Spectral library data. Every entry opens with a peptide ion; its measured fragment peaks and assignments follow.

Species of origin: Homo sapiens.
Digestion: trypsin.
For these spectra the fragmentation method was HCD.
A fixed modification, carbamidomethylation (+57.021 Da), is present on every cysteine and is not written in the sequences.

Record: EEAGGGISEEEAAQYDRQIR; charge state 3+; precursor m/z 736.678
(129.066, 2) "int(AG)"
(129.103, 4)
(131.772, 1)
(137.950, 1)
(147.114, 2)
(175.119, 4) "y1"
(195.077, 2)
(213.087, 5)
(215.140, 2)
(231.098, 15) "a2"
(231.117, 2)
(241.083, 11) "b2-H2O"
(243.109, 4) "int(AGGG)"
(255.019, 3)
(257.162, 3)
(259.092, 15) "b2"
(261.156, 5)
(273.028, 4)
(274.014, 2)
(284.010, 14)
(284.122, 3)
(297.030, 2)
(312.121, 11) "b3-H2O"
(313.025, 31)
(315.040, 5)
(328.202, 2)
(362.208, 3)
(363.214, 4)
(369.141, 3) "b4-H2O"
(369.251, 2)
(370.994, 2)
(374.239, 2)
(426.161, 9) "b5-H2O"
(450.505, 2)
(453.981, 2)
(454.982, 3)
(483.183, 17) "b6-H2O"
(496.995, 17)
(509.994, 9)
(522.316, 10)
(561.301, 3)
(572.362, 5) "y4"
(590.901, 10)
(689.846, 13) "y11 2+"
(754.366, 13) "y12 2+"
(771.366, 5)
(789.369, 4) "y13-NH3 2+"
(797.877, 100) "y13 2+"
(854.423, 16) "y14 2+"
(882.931, 25) "y15 2+"
(884.422, 5)
(911.443, 24) "y16 2+"
(939.952, 46) "y17 2+"
(961.487, 3) "y7-NH3"
(975.468, 50) "y18 2+"
(1154.827, 3)
(1821.194, 4)
(2141.765, 3)
Match probability: 99%

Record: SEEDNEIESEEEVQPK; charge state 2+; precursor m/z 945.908
(101.072, 3) "imm. Q"
(102.056, 5) "imm. E"
(129.102, 11) "y1-H2O"
(136.076, 5)
(137.117, 3)
(147.112, 7) "y1"
(189.087, 15) "a2"
(199.072, 5) "b2-H2O"
(217.082, 42) "b2"
(226.155, 8) "y2-H2O"
(230.078, 4) "int(DN)"
(244.094, 8) "int(NE)"
(244.165, 80) "y2"
(245.076, 8) "int(ED)"
(259.093, 6) "int(EE)"
(261.091, 10)
(276.156, 4)
(301.114, 8)
(328.116, 4) "b3-H2O"
(341.109, 7) "int(EDN-H2O)"
(346.123, 15) "b3"
(354.213, 14) "y3-H2O"
(355.196, 20) "y3-NH3"
(357.175, 8) "int(NEI)"
(359.119, 13) "int(EDN)"
(372.224, 30) "y3"
(400.186, 5)
(424.230, 4)
(443.144, 6) "b4-H2O"
(461.151, 10) "b4"
(470.154, 6)
(471.292, 14) "y4"
(488.165, 11) "int(EEDN)"
(488.237, 14)
(530.175, 5)
(540.151, 6)
(557.184, 6) "b5-H2O"
(558.167, 14) "b5-NH3"
(575.188, 9) "b5"
(600.340, 12) "y5"
(601.248, 5)
(653.307, 6)
(653.803, 7)
(659.204, 7)
(661.326, 7)
(669.198, 13)
(686.220, 13) "b6-H2O"
(687.212, 28) "b6-NH3"
(703.285, 6)
(704.236, 40) "b6"
(706.255, 5)
(729.377, 19) "y6"
(730.390, 6)
(772.299, 8)
(782.281, 7)
(789.327, 6) "a7"
(799.316, 7) "b7-H2O"
(800.301, 11) "b7-NH3"
(811.877, 4)
(812.382, 6)
(814.321, 6)
(817.318, 13) "b7"
(820.890, 11)
(831.341, 7)
(840.396, 3)
(847.911, 11)
(858.421, 19) "y7"
(859.413, 9)
(870.861, 17)
(879.426, 11)
(884.431, 8)
(885.420, 5)
(902.451, 25)
(919.386, 8)
(919.900, 8)
(928.412, 9) "y8-NH3"
(929.324, 6) "b8-NH3"
(936.899, 6) "prec-H2O 2+"
(937.404, 10) "prec-NH3 2+"
(937.893, 7)
(947.903, 19)
(948.392, 6)
(970.433, 5)
(1024.439, 4)
(1056.479, 15) "y9-H2O"
(1074.494, 100) "y9"
(1112.005, 4)
(1162.451, 4) "b10"
(1169.541, 5)
(1187.581, 77) "y10"
(1234.523, 5)
(1290.568, 3)
(1298.600, 3) "y11-H2O"
(1316.621, 16) "y11"
(1382.544, 5)
(1420.538, 5) "b12"
(1430.657, 12) "y12"
(1545.682, 10) "y13"
(1648.663, 4)
(1674.751, 3) "y14"
Match probability: 99%

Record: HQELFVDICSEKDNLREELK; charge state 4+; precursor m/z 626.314
(173.128, 17)
(175.119, 20)
(199.180, 8)
(201.123, 21)
(215.102, 16) "int(VD)"
(215.138, 9)
(219.150, 6)
(226.118, 27)
(233.164, 10) "int(LF-CO)"
(249.097, 9) "b2-NH3"
(260.197, 32) "y2"
(261.159, 10) "int(LF)"
(262.139, 8)
(266.125, 28) "b2"
(283.142, 8)
(290.144, 7)
(361.198, 9)
(377.155, 14) "b3-H2O"
(390.198, 6)
(395.165, 37) "b3"
(396.213, 8)
(415.189, 6) "int(REE)"
(444.232, 5)
(486.747, 16)
(491.738, 7)
(504.253, 5)
(507.580, 7) "y12 3+"
(507.917, 22)
(508.252, 61) "b4"
(512.762, 26)
(519.270, 24)
(545.277, 17) "y13 3+"
(563.309, 6)
(572.815, 8) "y9 2+"
(577.283, 6)
(584.288, 10)
(589.968, 18)
(591.304, 31)
(613.295, 16)
(617.306, 6)
(622.292, 7)
(627.962, 94)
(636.341, 7)
(655.318, 96) "b5"
(662.369, 8)
(680.856, 58) "y11 2+"
(687.818, 6)
(688.317, 8)
(690.376, 29)
(693.272, 29)
(696.821, 6)
(697.322, 7)
(710.816, 23)
(714.347, 8)
(730.382, 6)
(736.679, 7)
(739.342, 7)
(748.343, 5) "b18 3+"
(748.689, 27)
(751.863, 15) "y12-H2O 2+"
(752.355, 28) "y12-NH3 2+"
(754.383, 19) "b6"
(760.871, 100) "y12 2+"
(773.411, 8)
(783.386, 8)
(791.412, 16)
(792.395, 6)
(799.410, 18)
(800.410, 18)
(802.372, 8)
(817.416, 35) "y13 2+"
(822.321, 9)
(829.359, 6)
(837.927, 15)
(866.916, 6)
(868.386, 19)
(869.414, 85) "b7"
(874.927, 59) "y14 2+"
(876.916, 6)
(882.367, 7)
(887.442, 7)
(901.507, 17) "y7"
(924.460, 9) "y15 2+"
(924.960, 22)
(944.391, 18)
(982.491, 18) "b8"
(995.444, 18)
(997.991, 8) "y16 2+"
(998.491, 18) "y16 2+ 13C"
(999.507, 6) "y8-NH3"
(1016.544, 7) "y8"
(1024.521, 8)
(1037.537, 16)
(1053.508, 8)
(1091.463, 19)
(1101.518, 6)
(1168.528, 7)
(1214.606, 5)
(1361.670, 6)
(1787.767, 6)
Match probability: 99%

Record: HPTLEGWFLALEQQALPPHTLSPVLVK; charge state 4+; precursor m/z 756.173
(211.144, 3) "int(LP)"
(215.139, 3) "int(TL)"
(217.097, 2)
(217.133, 3)
(225.376, 2)
(227.102, 6)
(235.119, 19) "b2"
(239.113, 3) "int(HT)"
(240.098, 6)
(242.151, 5)
(243.110, 2)
(243.133, 6) "int(LE)"
(246.180, 5) "y2"
(257.123, 5) "int(QQ)"
(296.161, 3)
(311.134, 12)
(313.185, 3) "int(QAL)"
(328.163, 3) "int(QQA)"
(341.215, 3)
(368.155, 7)
(398.692, 3)
(439.192, 4)
(442.231, 4) "int(ALEQ)"
(484.735, 12) "b8 2+"
(497.811, 7)
(537.651, 4)
(537.799, 5)
(538.309, 4)
(541.277, 6) "b9 2+"
(545.833, 14) "y10 2+"
(555.385, 5) "y5"
(563.305, 4)
(570.290, 5)
(576.796, 16) "b10 2+"
(585.352, 5) "y11-H2O 2+"
(594.360, 100) "y11 2+"
(633.337, 4) "b11 2+"
(635.328, 5)
(642.416, 4) "y6"
(686.920, 4)
(716.358, 4)
(750.443, 6) "y14 2+"
(805.945, 4)
(806.473, 4)
(814.971, 5)
(821.388, 25) "b7"
(829.454, 12)
(856.546, 14) "y8"
(861.427, 4) "b15 2+"
(861.933, 5) "b15 2+ 13C"
(879.500, 4)
(880.488, 4)
(915.534, 5)
(936.041, 5)
(942.534, 15)
(950.455, 5) "b8-H2O"
(951.460, 6)
(952.014, 4)
(968.460, 51) "b8"
(971.055, 4) "y18 2+"
(978.559, 5)
(994.613, 4)
(1041.607, 6)
(1074.592, 13)
(1081.547, 17) "b9"
(1090.670, 6) "y10"
(1091.662, 10)
(1152.586, 27) "b10"
(1187.707, 58) "y11"
(1396.701, 4)
(1491.351, 4)
(2392.451, 4)
Match probability: 98%

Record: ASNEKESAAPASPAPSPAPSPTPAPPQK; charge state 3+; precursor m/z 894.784
(102.056, 6) "imm. E"
(112.051, 6)
(115.087, 11)
(126.055, 27)
(127.039, 14)
(129.102, 89) "y1-H2O"
(130.086, 15) "y1-NH3"
(136.062, 5)
(138.055, 61)
(139.087, 4)
(141.102, 37)
(145.050, 15)
(147.113, 13) "y1"
(157.098, 32)
(163.060, 8)
(167.081, 19)
(168.065, 24)
(169.097, 55)
(171.113, 6)
(175.119, 6)
(185.092, 43)
(186.076, 12)
(186.123, 3)
(199.108, 13)
(199.180, 6)
(204.087, 44)
(204.376, 3)
(205.094, 4)
(222.124, 5)
(226.119, 18)
(226.156, 5)
(238.119, 32) "int(PAS-H2O)"
(240.134, 26) "int(AAP)"
(252.100, 4)
(256.129, 49) "int(PAS)"
(258.144, 14) "y2-NH3"
(264.134, 13)
(266.151, 4) "int(PAP)"
(275.209, 6)
(319.186, 6) "y6 2+"
(323.172, 12) "int(PPQ)"
(325.188, 7)
(335.172, 6)
(337.186, 5)
(341.181, 18)
(351.168, 4)
(353.182, 30) "int(PASP)"
(369.178, 4)
(372.224, 18) "y3"
(383.190, 4) "int(PSPT)"
(402.162, 5) "b4"
(418.236, 13) "y8 2+"
(424.220, 14) "int(PASPA)"
(451.265, 11) "y4-H2O"
(469.277, 100) "y4"
(487.252, 18)
(510.282, 32) "y10 2+"
(515.571, 4)
(533.273, 5)
(594.321, 19) "y12 2+"
(598.276, 6)
(628.378, 4)
(637.367, 40) "y6"
(638.363, 19)
(641.290, 7) "b6-H2O"
(659.299, 6) "b6"
(662.161, 5)
(686.870, 5)
(738.408, 4) "y7"
(782.345, 5)
(817.356, 9) "b8"
(835.471, 36) "y8"
(853.378, 6)
(870.383, 4) "b9-H2O"
(888.404, 47) "b9"
(903.453, 5)
(904.469, 5)
(914.430, 4)
(920.423, 4)
(922.496, 6) "y9"
(923.466, 5)
(979.409, 5)
(1001.461, 4)
(1014.420, 4)
(1019.551, 60) "y10"
(1056.495, 5) "b11"
(1082.472, 5)
(1090.585, 6) "y11"
(1125.511, 4) "b12-H2O"
(1143.530, 6) "b12"
(1144.533, 12)
(1187.653, 26) "y12"
(1188.640, 16)
(1274.672, 6) "y13"
(1354.695, 4) "y14-NH3"
(1371.708, 20) "y14"
(1507.709, 4)
(1508.686, 5)
(2068.700, 6)
(2686.303, 4)
Match probability: 99%